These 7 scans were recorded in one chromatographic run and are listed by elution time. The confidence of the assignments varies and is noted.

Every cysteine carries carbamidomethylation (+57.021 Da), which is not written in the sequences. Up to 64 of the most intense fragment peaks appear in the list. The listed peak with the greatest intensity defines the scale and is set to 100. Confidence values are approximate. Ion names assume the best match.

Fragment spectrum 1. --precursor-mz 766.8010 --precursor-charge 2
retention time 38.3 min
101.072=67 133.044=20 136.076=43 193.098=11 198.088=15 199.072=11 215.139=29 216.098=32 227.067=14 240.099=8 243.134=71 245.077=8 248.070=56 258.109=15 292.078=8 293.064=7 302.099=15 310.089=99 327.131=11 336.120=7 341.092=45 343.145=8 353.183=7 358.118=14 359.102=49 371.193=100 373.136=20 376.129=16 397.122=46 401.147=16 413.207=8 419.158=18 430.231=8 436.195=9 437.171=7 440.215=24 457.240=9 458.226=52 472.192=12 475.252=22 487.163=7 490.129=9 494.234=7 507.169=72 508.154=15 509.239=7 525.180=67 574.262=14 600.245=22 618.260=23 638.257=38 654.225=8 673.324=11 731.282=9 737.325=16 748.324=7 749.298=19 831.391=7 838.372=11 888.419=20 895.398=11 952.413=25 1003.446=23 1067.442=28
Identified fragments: Imm-Y = 136.076, b2-H2O = 227.067, b2 = 245.077, b3 = 302.099, y3 = 436.195, y5-CH4SO = 574.262, y5 = 638.257, y6-CH4SO = 673.324, y6 = 737.325, y8-CH4SO = 831.391, y7 = 838.372, y9-CH4SO = 888.419, y8 = 895.398, y9 = 952.413, y10-CH4SO = 1003.446, y10 = 1067.442
Best candidate: EDGYDGGTVSDNM[Oxidation]R picked at isotope +1
Reliability: 0.90
Bond coverage: 9 of 13; Source protein: Transmembrane protein 106B (TMEM106B, A0A1D5PUI5)

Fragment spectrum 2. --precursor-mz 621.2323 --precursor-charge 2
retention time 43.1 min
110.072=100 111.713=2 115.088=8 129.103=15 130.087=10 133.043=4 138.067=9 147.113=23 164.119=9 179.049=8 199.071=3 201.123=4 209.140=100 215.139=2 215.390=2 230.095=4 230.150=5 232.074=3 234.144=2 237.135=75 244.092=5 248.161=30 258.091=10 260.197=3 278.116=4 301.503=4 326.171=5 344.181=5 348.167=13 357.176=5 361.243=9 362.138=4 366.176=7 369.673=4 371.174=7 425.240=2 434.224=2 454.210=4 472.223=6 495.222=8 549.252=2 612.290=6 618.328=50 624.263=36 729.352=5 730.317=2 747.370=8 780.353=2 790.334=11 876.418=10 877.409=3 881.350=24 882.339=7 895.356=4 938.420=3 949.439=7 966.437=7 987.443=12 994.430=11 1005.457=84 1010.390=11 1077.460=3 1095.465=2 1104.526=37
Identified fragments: y1-H2O = 129.103, y1-NH3 = 130.087, Imm-C(cam) = 133.043, y1 = 147.113, b2 = 232.074, y2 = 234.144, y4 = 434.224, y5 = 549.252, y7 = 895.356, y8 = 1010.390
Best candidate: ACDCWDAESK
Reliability: 0.80

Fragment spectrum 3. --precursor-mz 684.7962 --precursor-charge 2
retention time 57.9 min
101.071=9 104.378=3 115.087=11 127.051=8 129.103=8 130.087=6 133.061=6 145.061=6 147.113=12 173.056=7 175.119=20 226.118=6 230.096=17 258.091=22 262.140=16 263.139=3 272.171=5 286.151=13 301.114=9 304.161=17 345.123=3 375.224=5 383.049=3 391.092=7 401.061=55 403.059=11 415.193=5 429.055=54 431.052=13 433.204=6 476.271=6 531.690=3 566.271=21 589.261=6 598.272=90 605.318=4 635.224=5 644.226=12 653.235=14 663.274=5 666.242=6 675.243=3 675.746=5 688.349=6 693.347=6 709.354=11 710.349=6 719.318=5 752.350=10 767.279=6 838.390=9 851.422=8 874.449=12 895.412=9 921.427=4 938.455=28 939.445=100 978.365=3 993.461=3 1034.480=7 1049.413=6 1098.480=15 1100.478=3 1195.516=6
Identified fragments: y1-H2O = 129.103, y1-NH3 = 130.087, a2 = 145.061, y1 = 147.113, b2 = 173.056, y2 = 262.140, internal PCS = 345.123, y3 = 375.224, y4 = 476.271, y10-CH4SO^2+ = 566.271, y10-H2O^2+ = 589.261, y10^2+ = 598.272, y5 = 605.318, y6-CH4SO = 688.349, y6 = 752.350, y7 = 851.422, y8-CH4SO = 874.449, y8-NH3 = 921.427, y8 = 938.455, y9-CH4SO = 1034.480, y9 = 1098.480
Best candidate: GDPCSVM[Oxidation]ETIDK picked at isotope +1
Reliability: 0.99
Bond coverage: 10 of 11; Source protein: catechol O-methyltransferase (COMT, A0A8V1A5Z7)

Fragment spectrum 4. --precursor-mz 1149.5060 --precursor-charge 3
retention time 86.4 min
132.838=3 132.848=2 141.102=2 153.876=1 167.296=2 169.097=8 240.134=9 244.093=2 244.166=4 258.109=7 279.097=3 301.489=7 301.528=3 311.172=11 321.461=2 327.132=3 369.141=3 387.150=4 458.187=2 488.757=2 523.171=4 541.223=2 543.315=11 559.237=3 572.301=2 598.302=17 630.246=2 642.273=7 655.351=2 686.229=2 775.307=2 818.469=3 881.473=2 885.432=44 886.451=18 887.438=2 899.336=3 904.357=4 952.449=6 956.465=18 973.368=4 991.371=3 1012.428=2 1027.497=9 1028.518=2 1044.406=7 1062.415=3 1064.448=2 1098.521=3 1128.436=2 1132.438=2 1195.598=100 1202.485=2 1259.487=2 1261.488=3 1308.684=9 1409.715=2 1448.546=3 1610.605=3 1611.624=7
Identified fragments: internal PA-CO = 141.102, internal PA = 169.097, internal PAA = 240.134, internal EN = 244.093, y2 = 244.166, b3 = 258.109, internal PAAA = 311.172, b4-H2O = 369.141, b4 = 387.150, b5 = 458.187, b6-H2O = 541.223, b6 = 559.237, y5 = 572.301, y12^2+ = 598.302, internal PSEAEQ = 642.273, b8 = 775.307, y8 = 885.432, b9 = 904.357, y9 = 956.465, b10-H2O = 973.368, b10 = 991.371, y10 = 1027.497, b11-H2O = 1044.406, b11 = 1062.415, y11 = 1098.521, y12 = 1195.598, b13-H2O = 1202.485, b14-H2O = 1259.487, y13 = 1308.684, y14 = 1409.715
Best candidate: ADAEATSEESASAGEEQENETLPAAAPSEAEQPK picked at isotope +2
Reliability: 0.80
Not ruled out: ADAEATSEESASAGEEQEN[Deamidated]ETLPAAAPSEAEQPK picked at isotope +1 (prob. 0.15)
The 1 Da shift has two readings: isotope or deamidation.
Source protein: Heterochromatin protein 1-binding protein 3 (HP1BP3, Q5ZM33)

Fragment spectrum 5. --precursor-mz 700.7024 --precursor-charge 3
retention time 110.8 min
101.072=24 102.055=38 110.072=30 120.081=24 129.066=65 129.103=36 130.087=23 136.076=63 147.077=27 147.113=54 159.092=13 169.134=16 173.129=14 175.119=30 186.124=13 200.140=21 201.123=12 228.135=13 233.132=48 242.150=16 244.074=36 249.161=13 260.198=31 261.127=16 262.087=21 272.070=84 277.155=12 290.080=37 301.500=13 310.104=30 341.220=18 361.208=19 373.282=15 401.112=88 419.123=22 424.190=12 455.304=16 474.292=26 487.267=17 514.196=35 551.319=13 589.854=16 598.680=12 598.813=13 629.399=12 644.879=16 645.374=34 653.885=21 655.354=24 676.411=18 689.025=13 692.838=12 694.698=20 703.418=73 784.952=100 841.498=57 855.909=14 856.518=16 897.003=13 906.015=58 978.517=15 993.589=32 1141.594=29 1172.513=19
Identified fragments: Imm-Q = 101.072, a1 = 102.055, Imm-H = 110.072, y1-H2O = 129.103, y1-NH3 = 130.087, Imm-Y = 136.076, y1 = 147.113, internal VQ-CO = 200.140, internal VQ = 228.135, internal IQ = 242.150, y2 = 260.198, a2 = 262.087, b2-H2O = 272.070, b2 = 290.080, y3 = 373.282, b3-H2O = 401.112, b3 = 419.123, y5 = 629.399, parent-H2O^3+ = 694.698, y13^2+ = 841.498, b13-NH3^2+ = 855.909, y7 = 856.518, y14^2+ = 906.015, y8 = 993.589
Best candidate: ECEYR[Methyl]VQKHNIQQLLK
Reliability: 0.50
Not ruled out: ECER[Methyl]YVQKHNIQQLLK (prob. 0.20)
These differ by one swap of neighbours.

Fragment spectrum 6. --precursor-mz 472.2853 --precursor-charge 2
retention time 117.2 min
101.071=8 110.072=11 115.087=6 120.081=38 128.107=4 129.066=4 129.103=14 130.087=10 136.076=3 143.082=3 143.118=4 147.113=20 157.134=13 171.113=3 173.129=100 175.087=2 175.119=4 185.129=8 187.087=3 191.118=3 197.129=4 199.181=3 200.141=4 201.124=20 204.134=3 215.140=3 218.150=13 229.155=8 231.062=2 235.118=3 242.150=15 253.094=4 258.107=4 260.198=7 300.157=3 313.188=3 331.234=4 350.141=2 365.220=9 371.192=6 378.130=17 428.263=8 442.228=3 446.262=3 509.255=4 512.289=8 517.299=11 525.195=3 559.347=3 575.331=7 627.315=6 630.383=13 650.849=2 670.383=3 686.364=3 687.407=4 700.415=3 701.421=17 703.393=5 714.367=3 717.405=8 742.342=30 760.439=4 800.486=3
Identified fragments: a2 = 101.071, b2 = 129.066, y1-H2O = 129.103, y1-NH3 = 130.087, y1 = 147.113, b3 = 242.150, internal ADA = 258.107, y2 = 260.198, internal IAD = 300.157, b4 = 313.188, y3 = 331.234, internal AIAD = 371.192, y4 = 446.262, y5 = 517.299, y6 = 630.383, y7 = 701.421
Best candidate: GALAIADALK picked at isotope +1
Reliability: 0.99
Bond coverage: 8 of 9

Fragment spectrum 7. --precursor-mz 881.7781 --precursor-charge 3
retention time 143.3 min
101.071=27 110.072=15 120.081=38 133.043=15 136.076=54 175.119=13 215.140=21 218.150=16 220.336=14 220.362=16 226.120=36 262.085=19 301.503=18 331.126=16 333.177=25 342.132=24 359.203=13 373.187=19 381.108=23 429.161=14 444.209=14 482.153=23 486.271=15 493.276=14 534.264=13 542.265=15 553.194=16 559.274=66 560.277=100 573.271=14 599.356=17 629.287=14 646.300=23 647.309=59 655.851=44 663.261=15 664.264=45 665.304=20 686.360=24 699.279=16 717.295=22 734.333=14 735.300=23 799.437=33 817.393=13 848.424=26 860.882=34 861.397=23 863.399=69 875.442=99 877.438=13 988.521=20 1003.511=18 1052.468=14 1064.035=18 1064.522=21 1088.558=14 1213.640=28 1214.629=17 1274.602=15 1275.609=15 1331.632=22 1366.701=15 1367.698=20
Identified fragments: Imm-Q = 101.071, Imm-H = 110.072, y1 = 175.119, internal APG = 226.120, b3 = 331.126, y3-NH3 = 373.187, b4 = 444.209, y5 = 534.264, internal PIMGSS = 573.271, b13-NH3^2+ = 629.287, y12^2+ = 655.851, y6 = 665.304, b9 = 863.399, y8 = 875.442, y9 = 988.521, y21^2+ = 1064.035, y11 = 1213.640, b13 = 1274.602, b13 13C = 1275.609, b14 = 1331.632, y13 = 1367.698
Best candidate: DSQIAPGHGNSPIGPPQLPIMGSSQR picked at isotope +2
Reliability: 0.90
Bond coverage: 12 of 25

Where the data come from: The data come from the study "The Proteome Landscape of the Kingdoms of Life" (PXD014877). Conditions of this sample: organism: Gallus gallus; fraction: high-pH fraction 7. The enzyme used for digestion was trypsin. Tandem mass spectra were obtained on Q Exactive by means of HCD fragmentation.